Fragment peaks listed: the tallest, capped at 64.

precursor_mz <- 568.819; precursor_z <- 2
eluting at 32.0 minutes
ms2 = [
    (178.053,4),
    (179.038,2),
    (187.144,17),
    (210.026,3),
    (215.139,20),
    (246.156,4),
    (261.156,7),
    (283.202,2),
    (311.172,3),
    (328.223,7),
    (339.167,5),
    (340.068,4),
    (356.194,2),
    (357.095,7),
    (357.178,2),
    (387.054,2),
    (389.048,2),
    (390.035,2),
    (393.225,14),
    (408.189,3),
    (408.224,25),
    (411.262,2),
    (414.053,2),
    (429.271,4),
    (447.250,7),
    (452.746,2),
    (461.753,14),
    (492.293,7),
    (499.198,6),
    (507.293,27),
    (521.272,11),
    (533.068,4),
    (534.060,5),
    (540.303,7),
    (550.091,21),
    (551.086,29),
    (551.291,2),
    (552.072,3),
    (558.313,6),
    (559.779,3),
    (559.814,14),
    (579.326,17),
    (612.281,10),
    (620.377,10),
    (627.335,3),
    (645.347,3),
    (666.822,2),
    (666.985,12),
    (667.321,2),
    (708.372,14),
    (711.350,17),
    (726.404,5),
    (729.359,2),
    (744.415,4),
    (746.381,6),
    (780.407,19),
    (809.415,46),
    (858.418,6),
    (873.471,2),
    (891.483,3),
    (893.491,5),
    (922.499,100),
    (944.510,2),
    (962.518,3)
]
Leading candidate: TIITESVFAR
Confidence in the match: 0.99
Formula: C51H85N13O16
Calculated monoisotopic mass: 1135.6237 Da
Bonds covered: 8 of 9
Precursor neutral mass: 1135.623 Da
Cleavage: one end was not made by the enzyme
Residues the ladder does not order: T1-I2
Labelled peaks:
  187.144 a2
  215.139 b2
  246.156 y2
  328.223 b3
  393.225 y3
  411.262 b4-H2O
  429.271 b4
  452.746 y8-H2O 2+
  461.753 y8 2+
  492.293 y4
  540.303 b5-H2O
  558.313 b5
  559.814 parent-H2O 2+
  579.326 y5
  627.335 b6-H2O
  645.347 b6
  708.372 y6
  726.404 b7-H2O
  744.415 b7
  809.415 y7
  873.471 b8-H2O
  891.483 b8
  922.499 y8
  944.510 b9-H2O
  962.518 b9

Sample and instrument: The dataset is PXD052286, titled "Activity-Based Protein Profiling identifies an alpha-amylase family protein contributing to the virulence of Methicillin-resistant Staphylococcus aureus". Biological source: Staphylococcus aureus. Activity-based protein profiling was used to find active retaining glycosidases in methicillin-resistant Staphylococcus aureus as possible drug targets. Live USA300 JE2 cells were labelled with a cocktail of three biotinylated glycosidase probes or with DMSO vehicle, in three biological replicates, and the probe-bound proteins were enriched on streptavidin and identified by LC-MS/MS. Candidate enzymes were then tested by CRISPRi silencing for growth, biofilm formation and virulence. Conditions of this sample: strain: USA300 JE2; material: cells; medium: tryptic soy agar with 100 mM MgCl2; time: 24 h growth; extract: streptavidin enrichment of probe-labelled proteins. The proteins had been digested by trypsin. Mass spectrometer LTQ Orbitrap, fragmentation CID.